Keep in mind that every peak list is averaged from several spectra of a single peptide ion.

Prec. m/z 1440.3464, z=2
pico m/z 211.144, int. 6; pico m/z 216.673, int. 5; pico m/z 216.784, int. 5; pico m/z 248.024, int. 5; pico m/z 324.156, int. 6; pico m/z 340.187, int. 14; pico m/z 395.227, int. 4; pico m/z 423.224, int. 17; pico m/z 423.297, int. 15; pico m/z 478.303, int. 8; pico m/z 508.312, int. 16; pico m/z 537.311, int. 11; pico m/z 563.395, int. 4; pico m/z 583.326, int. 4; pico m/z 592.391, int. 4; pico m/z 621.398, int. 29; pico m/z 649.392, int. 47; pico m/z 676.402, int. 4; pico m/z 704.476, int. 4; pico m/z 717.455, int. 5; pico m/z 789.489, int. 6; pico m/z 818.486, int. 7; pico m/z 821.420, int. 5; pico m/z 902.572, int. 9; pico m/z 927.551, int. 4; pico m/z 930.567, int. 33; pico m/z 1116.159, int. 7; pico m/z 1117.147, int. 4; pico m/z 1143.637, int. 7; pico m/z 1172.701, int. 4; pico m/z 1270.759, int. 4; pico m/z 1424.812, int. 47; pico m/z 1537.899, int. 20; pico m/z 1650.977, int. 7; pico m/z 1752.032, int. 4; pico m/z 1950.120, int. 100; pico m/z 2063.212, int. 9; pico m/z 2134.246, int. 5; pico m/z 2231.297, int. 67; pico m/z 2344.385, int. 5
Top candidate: LPEPVLPALPTTILPAISELTASLGIPR
Certainty: fairly high, 90%
Chemical formula: C134H227N31O38
Monoisotopic mass: 2878.6783 Da
Share of listed intensity explained: 81%
Peak assignments: y19 1950.120, y22 2231.297, b6 649.392, y14 1424.812, b9 930.567, a6 621.398, y15 1537.899, internal PEPV 423.224, b3 340.187, y20 2063.212, a9 902.572, internal PVLPA 478.303, y11 1143.637, y16 1650.977, y22^2+ 1116.159, b2 211.144, internal PEP 324.156, y23 2344.385, y21 2134.246, y17 1752.032, y25^2+ 1270.759, y23^2+ 1172.701

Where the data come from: Origin (species): Escherichia coli. Fragmented using HCD.